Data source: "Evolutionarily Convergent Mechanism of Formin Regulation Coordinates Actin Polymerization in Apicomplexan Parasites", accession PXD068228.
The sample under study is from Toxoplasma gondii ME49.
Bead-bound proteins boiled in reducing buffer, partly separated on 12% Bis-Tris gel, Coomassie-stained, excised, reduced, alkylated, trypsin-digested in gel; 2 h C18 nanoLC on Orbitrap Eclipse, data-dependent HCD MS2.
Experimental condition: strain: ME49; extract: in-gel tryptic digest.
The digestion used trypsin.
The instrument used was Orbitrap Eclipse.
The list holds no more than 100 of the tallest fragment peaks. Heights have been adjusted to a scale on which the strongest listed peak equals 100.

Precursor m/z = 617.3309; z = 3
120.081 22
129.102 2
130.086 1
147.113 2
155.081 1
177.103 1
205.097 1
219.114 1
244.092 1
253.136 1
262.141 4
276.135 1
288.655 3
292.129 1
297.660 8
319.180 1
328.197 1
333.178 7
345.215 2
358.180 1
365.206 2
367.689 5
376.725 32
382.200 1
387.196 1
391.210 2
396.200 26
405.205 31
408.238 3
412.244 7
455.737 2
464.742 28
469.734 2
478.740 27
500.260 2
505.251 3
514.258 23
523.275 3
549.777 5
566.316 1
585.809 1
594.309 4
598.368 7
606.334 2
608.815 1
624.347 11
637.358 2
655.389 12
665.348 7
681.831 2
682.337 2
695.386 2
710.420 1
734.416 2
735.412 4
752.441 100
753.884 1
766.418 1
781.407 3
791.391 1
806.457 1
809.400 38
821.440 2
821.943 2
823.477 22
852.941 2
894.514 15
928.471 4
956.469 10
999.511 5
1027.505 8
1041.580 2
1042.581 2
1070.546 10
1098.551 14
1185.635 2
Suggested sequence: RAHGTAASGFAAPGPRPTK
Confidence: very strong, 99%
Close rivals: -
PTMs: none | Species: Toxoplasma gondii | Neutral mass: 1848.971 Da | Stretches of unproven order: R1-H3, G4-T5, S8-G9, P15-R16, P17-T18
Fragment annotation: 147.113 is y1+, 345.215 is y3+, 598.368 is y5+, 655.389 is y6+, 328.197 is y6++, 752.441 is y7+, 376.725 is y7++, 823.477 is y8+, 412.244 is y8++, 894.514 is y9+, 1041.580 is y10+, 1185.635 is y12+, 365.206 is b3+, 523.275 is b5+, 262.141 is b5++, 594.309 is b6+, 297.660 is b6++, 665.348 is b7+, 333.178 is b7++, 809.400 is b9+, 405.205 is b9++, 956.469 is b10+, 478.740 is b10++, 1027.505 is b11+, 514.258 is b11++, 1098.551 is b12+, 549.777 is b12++, 129.102 is y1-H2O+, 130.086 is y1-NH3+, 735.412 is y7-NH3+, 806.457 is y8-NH3+, 253.136 is b5-H2O++, 288.655 is b6-H2O++, 367.689 is b8-H2O++, 791.391 is b9-H2O+, 396.200 is b9-H2O++, 469.734 is b10-H2O++, 505.251 is b11-H2O++, 566.316 is a6+, 637.358 is a7+, 781.407 is a9+, 928.471 is a10+, 999.511 is a11+, 1070.546 is a12+, 155.081 is internal-PG, 177.103 is internal-GF-CO, 205.097 is internal-GF, 219.114 is internal-FA, 276.135 is internal-GFA, 292.129 is internal-SGF, 408.238 is internal-PGPR, 606.334 is internal-PGPRPT, 120.081 is immonium F, 1042.581 is y10+ iso1